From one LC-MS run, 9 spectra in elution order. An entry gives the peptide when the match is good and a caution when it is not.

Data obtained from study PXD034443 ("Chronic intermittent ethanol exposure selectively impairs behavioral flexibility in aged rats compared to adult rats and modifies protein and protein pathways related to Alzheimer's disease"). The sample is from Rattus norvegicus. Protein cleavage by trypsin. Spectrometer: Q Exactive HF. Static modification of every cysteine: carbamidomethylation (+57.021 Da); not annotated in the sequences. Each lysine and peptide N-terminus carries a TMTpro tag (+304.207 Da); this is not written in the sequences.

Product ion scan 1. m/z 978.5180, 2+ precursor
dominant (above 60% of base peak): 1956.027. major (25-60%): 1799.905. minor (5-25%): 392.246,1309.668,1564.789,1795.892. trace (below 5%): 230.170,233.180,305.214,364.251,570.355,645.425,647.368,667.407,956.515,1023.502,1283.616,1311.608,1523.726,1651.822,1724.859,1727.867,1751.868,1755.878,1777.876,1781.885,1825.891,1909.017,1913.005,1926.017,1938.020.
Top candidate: SPGTPAGEGSGSPPK with a sodium ion in place of a proton (+21.982 Da); the site is not settled
Confidence: 40%
Runners-up: anything else 60%
Fragment annotation:
645.43: y3
1309.67: y11
1564.79: y14
392.25: b1
647.37: b4
1023.50: b8
1311.61: b12
364.25: a1
1283.62: a12
1956.03: p
305.21: intact tag

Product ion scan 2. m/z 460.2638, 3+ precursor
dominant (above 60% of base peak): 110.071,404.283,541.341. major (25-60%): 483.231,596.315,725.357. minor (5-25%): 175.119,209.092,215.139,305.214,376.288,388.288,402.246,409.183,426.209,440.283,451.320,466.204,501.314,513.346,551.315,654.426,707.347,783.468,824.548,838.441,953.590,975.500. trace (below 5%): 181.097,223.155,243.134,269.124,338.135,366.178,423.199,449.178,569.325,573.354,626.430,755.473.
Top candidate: VHIEIGPD(-h2o)GR
Confidence: 85%
Runners-up: anything else 15%
Fragment annotation:
175.12: y1
426.21: y4
483.23: y5
596.32: y6
725.36: y7
838.44: y8
975.50: y9
404.28: b1
541.34: b2
654.43: b3
783.47: b4
409.18: y4-17
466.20: y5-17
707.35: y7-18
376.29: a1
513.35: a2
626.43: a3
755.47: a4
215.14: IE-28 internal
243.13: IE internal
110.07: H immonium
305.21: intact tag

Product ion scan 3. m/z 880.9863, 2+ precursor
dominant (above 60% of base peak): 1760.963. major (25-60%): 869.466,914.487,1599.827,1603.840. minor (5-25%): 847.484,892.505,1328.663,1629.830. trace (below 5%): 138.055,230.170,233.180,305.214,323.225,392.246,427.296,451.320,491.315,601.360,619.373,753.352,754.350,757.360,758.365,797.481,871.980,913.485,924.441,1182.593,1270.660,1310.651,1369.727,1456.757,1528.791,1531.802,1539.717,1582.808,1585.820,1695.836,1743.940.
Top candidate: SVQIDPSEQK plus a sodium ion in place of a proton (+21.982 Da), site not determined
Confidence: 90%
Fragment annotation:
451.32: y1
892.51: y5
1270.66: y8
1369.73: y9
392.25: b1
491.32: b2
619.37: b3
869.47: b5
1182.59: b8
1310.65: b9
601.36: b3-18
871.98: p-18^2
1760.96: p
305.21: intact tag

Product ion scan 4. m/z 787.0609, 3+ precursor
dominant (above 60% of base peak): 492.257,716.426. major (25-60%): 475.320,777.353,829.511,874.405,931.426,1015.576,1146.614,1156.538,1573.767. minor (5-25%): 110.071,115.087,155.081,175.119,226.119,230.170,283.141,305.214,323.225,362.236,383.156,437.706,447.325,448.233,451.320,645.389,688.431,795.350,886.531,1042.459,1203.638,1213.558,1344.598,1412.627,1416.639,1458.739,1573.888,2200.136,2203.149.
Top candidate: GLP(ox)GALGEMGPQGPP(ox)GDP(ox)GFR
Confidence: 75%
Runners-up: anything else 25%
Fragment annotation:
175.12: y1
492.26: y4
777.35: y7
874.41: y8
437.71: y8^2
931.43: y9
1156.54: y11
1213.56: y12
1344.60: y13
362.24: b1
475.32: b2
645.39: b4
716.43: b5
829.51: b6
886.53: b7
1015.58: b8
1146.61: b9
1203.64: b10
1042.46: y10-17
447.33: a2
688.43: a5
155.08: GP internal
226.12: PQ internal
283.14: GPQ internal
383.16: PP(ox)GD internal
305.21: intact tag

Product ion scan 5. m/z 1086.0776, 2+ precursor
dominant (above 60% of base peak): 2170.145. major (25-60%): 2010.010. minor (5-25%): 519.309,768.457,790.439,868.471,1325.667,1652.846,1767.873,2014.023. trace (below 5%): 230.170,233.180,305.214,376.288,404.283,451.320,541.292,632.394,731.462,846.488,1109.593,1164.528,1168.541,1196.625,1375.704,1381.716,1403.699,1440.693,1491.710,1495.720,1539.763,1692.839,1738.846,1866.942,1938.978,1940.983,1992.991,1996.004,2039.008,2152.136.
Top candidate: unknown

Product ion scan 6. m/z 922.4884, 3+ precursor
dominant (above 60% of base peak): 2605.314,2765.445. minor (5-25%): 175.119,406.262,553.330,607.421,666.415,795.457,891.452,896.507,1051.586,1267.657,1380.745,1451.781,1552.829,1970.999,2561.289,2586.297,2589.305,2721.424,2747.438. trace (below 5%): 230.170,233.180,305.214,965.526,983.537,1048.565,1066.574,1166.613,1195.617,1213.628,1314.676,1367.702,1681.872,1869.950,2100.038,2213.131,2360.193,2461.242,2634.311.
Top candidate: TFLETSTETALTN(deam)EWEKR
Confidence: 99%
Fragment annotation:
175.12: y1
607.42: y2
1051.59: y5
1166.61: y6
1267.66: y7
1380.75: y8
1451.78: y9
1552.83: y10
1681.87: y11
1869.95: y13
1971.00: y14
2100.04: y15
2213.13: y16
2360.19: y17
406.26: b1
553.33: b2
666.42: b3
795.46: b4
896.51: b5
983.54: b6
1213.63: b8
1314.68: b9
965.53: b6-18
1066.57: b7-18
1195.62: b8-18
1367.70: b10-18
2765.45: p
305.21: intact tag

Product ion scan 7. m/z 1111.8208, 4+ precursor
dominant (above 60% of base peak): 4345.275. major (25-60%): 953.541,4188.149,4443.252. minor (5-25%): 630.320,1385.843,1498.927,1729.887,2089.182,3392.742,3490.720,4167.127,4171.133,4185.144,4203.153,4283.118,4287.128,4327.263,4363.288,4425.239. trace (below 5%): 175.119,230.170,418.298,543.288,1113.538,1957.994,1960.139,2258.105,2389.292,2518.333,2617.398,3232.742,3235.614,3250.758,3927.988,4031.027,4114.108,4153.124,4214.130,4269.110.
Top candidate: ISENYSDKS(ph)DVENADESSSSILKPLISPAAER
Confidence: 80%
Runners-up: anything else 20%
Fragment annotation:
175.12: y1
543.29: y5
630.32: y6
953.54: y9
1385.84: y10
1498.93: y11
1960.14: y16
2089.18: y17
2389.29: y20
2518.33: y21
2617.40: y22
418.30: b1
1113.54: b7
1729.89: b10-98
1957.99: b12-98
2258.11: b15-98

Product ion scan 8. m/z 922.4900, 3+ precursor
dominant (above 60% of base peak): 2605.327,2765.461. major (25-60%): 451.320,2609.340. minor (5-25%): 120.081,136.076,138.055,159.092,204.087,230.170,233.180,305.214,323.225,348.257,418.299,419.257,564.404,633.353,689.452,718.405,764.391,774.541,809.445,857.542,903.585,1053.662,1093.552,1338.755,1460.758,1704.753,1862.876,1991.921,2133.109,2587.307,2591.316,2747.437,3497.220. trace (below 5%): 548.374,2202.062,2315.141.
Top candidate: NVDMLSELVQEYDEPILK, carrying a sodium ion in place of a proton (+21.982 Da) at an undetermined site
Confidence: 90%
Fragment annotation:
451.32: y1
564.40: y2
774.54: y4
903.59: y5
1460.76: y9
2133.11: y15
419.26: b1
633.35: b3
764.39: b4
1093.55: b7
1862.88: b13
1991.92: b14
2202.06: b16
2315.14: b17
2765.46: p
136.08: Y immonium
305.21: intact tag

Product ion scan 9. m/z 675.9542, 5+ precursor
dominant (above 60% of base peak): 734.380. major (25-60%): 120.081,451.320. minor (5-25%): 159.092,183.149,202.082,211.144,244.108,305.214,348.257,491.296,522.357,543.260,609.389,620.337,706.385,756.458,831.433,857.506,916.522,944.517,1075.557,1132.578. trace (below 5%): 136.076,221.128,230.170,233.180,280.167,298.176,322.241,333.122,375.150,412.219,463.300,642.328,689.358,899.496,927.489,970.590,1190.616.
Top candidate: WENPLMGWASTADPLSNMVLTFSAK selected as M+1
Confidence: 98%
Fragment annotation:
451.32: y1
522.36: y2
609.39: y3
756.46: y4
857.51: y5
970.59: y6
899.50: y14^2
491.30: b1
620.34: b2
734.38: b3
831.43: b4
944.52: b5
1075.56: b6
1132.58: b7
927.49: b5-17
463.30: a1
706.39: a3
916.52: a5
183.15: PL-28 internal
202.08: SN internal
211.14: PL internal
244.11: GW internal
280.17: PLS-18 internal
298.18: PLS internal
333.12: SNM internal
375.15: MGW internal
412.22: PLSN internal
543.26: PLSNM internal
642.33: PLSNMV internal
120.08: F immonium
159.09: W immonium
305.21: intact tag